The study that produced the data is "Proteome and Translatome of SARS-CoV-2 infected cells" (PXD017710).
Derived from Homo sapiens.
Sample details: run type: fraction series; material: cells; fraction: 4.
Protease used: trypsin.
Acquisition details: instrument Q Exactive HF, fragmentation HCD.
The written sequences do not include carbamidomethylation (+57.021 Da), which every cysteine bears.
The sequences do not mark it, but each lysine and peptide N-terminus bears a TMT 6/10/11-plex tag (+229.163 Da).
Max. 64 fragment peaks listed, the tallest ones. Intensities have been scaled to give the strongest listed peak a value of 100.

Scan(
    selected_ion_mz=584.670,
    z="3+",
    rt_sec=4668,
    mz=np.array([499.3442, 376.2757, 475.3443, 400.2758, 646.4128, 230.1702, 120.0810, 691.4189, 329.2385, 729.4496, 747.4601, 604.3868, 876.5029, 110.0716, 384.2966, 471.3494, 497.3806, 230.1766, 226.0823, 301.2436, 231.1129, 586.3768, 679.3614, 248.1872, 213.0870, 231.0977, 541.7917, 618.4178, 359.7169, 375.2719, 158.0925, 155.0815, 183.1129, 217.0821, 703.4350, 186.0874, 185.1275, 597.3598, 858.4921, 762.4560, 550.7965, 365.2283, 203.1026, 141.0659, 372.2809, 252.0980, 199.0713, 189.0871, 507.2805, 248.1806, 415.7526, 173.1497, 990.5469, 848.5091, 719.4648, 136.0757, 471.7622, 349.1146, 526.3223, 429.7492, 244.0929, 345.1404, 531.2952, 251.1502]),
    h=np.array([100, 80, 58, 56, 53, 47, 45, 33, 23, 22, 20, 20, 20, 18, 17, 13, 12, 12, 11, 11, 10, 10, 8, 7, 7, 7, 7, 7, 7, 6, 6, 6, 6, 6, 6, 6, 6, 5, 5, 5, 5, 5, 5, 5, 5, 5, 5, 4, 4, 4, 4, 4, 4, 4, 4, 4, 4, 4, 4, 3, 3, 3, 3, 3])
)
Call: VAVFTENASEVK
Probability: 0.99
Other candidates: none
Modifications: only the fixed ones; Bond coverage: 11 of 11; Species: Homo sapiens; Order not fixed by the main ion series: none
Annotation: 376.2757 y1+; 475.3443 y2+; 604.3868 y3+; 691.4189 y4+; 762.4560 y5+; 329.2385 b1+; 400.2758 b2+; 499.3442 b3+; 646.4128 b4+; 747.4601 b5+; 876.5029 b6+; 990.5469 b7+; 586.3768 y3-H2O+; 429.7492 y6-H2O++; 729.4496 b5-H2O+; 858.4921 b6-H2O+; 301.2436 a1+; 372.2809 a2+; 471.3494 a3+; 618.4178 a4+; 719.4648 a5+; 848.5091 a6+; 158.0925 internal-NA-CO; 186.0874 internal-NA; 189.0871 internal-SE-CO; 199.0713 internal-SE-H2O; 203.1026 internal-TE-CO; 213.0870 internal-TE-H2O; 217.0821 internal-SE; 226.0823 internal-EN-H2O; 231.0977 internal-TE; 244.0929 internal-EN; 345.1404 internal-TEN; 120.0810 F immonium; 230.1702 intact tag